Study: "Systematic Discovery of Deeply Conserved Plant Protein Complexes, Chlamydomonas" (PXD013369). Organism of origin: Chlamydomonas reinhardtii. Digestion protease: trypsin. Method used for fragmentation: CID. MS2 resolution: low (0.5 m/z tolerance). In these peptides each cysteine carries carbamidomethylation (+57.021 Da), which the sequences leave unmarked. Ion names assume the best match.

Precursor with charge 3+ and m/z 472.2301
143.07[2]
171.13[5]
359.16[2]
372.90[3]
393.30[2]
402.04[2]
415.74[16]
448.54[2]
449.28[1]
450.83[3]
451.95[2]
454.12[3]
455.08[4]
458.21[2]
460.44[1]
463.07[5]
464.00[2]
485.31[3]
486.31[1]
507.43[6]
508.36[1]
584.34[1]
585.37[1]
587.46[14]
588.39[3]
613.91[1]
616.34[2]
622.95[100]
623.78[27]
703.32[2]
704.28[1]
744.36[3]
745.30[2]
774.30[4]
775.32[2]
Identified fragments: 143.07: a2; 171.13: b2; 415.74: y11³⁺; 450.83: y8²⁺; 507.43: y9²⁺; 587.46: y10²⁺; 622.95: y11²⁺
Suggested sequence: AVACLDVEHSGTR (0.90)
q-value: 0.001; From protein: Uncharacterized protein (CHLRE_04g217750v5, A0A2K3DTD7); Residues: 311-323